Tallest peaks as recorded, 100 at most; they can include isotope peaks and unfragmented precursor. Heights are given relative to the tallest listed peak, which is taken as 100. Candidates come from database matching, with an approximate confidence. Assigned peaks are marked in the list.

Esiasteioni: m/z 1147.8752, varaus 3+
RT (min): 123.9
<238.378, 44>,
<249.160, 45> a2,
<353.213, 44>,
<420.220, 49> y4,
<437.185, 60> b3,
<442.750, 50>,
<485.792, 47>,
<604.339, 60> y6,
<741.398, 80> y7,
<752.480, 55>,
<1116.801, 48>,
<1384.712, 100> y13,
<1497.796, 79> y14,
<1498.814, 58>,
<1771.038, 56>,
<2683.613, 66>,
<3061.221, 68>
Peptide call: IYC[+57.0215]C[+57.0215]GAGTAADTEMTTQIISSNLELHALSTGR
Certainty: 0.60
Neutral mass: 3440.604 Da

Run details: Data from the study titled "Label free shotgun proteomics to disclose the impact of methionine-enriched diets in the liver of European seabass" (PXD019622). Sample organism: Dicentrarchus labrax. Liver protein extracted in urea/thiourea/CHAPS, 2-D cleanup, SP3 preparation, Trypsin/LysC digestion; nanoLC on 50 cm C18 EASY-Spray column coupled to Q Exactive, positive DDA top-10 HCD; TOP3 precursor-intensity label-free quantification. The sample: material: liver; time: 85 days of feeding. Proteolysis: trypsin. For these measurements the instrument was Q Exactive.